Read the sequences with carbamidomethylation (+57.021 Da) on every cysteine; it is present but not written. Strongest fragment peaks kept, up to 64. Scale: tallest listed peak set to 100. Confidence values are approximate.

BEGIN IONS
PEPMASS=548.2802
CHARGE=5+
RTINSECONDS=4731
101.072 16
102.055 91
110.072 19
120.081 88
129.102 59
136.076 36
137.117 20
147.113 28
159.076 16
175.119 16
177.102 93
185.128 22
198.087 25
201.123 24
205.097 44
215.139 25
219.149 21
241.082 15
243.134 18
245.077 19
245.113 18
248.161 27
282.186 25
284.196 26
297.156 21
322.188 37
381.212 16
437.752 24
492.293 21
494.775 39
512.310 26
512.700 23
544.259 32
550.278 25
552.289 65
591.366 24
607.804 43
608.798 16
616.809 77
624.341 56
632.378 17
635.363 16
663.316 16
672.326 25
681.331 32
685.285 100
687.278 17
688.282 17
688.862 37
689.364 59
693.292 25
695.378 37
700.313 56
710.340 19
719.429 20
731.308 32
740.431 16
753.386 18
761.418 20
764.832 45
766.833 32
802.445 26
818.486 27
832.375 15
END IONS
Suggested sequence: LAHLGVQVKGEDEEEN(+0.98)NLEVRETK
Match confidence: 75%
Also possible: LAHLGVQVKGEDEEENN(+0.98)LEVRETK, probability 20%
Localization is not certain.
Organism: Homo sapiens
Measured neutral mass: 2736.365 Da
Labelled peaks for the first candidate: 101.072 is imm(Q), 102.055 is imm(E), 110.072 is imm(H), 129.102 is y1-H2O, 147.113 is y1, 185.128 is b2, 248.161 is y2, 322.188 is b3, 381.212 is y6²⁺, 437.752 is y7²⁺, 492.293 is b5, 494.775 is y8²⁺, 552.289 is y9²⁺, 591.366 is b6, 607.804 is y10-H2O²⁺, 616.809 is y10²⁺, 624.341 is b12²⁺, 632.378 is y5, 672.326 is y11-H2O²⁺, 681.331 is y11²⁺, 688.862 is b13²⁺, 689.364 is b13²⁺ isotope, 753.386 is b14²⁺, 761.418 is y6, 818.486 is b8

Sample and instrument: The biological source of the sample is Homo sapiens. Proteome characterization of organ-confined prostate tumors and adjacent non-malignant prostate tissue from formalin-fixed paraffin-embedded radical prostatectomy specimens. This part holds six samples, each fractionated into six strong anion exchange fractions and quantified against a super-SILAC spike-in standard. Recorded for this sample: material: prostate tissue, FFPE radical prostatectomy; extract: whole cell protein extract, FASP digest; method: super-SILAC spike-in, SAX fractionation, Q Exactive. Protein digestion was performed with trypsin. Fragmentation technique: HCD.